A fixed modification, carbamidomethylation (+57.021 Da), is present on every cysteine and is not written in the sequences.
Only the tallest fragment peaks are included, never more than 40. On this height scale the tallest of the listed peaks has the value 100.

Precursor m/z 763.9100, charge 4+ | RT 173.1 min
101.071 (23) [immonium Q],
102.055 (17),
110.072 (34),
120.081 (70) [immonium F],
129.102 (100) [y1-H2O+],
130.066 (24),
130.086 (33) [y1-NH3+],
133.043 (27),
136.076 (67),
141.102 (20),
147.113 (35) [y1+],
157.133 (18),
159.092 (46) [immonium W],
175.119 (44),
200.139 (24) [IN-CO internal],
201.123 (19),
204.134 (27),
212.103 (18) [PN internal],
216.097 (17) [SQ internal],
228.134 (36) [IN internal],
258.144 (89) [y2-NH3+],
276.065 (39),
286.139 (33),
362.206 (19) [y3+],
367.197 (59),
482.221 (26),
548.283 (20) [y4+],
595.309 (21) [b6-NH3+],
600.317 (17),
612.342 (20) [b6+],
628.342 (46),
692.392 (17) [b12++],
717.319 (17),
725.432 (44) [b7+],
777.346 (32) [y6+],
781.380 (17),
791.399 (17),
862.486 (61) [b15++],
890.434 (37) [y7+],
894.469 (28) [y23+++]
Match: VDRLAGIINFQRPKDPNNLLNDWSQK as its M+1 isotope
ID confidence: 85%
Could also be: something unlisted 15%
Theoretical neutral mass: 3050.6050 Da; Intensity explained: 58%; Observed mass: 3051.611 Da (M+1 peak)

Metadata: The sample derives from Homo sapiens. Recorded for this sample: material: peripheral blood mononuclear cells; treatment: untreated control; extract: cytoplasmic proteins; method: LC-MS/MS, Q Exactive. Cleavage enzyme: trypsin. Fragmentation | HCD.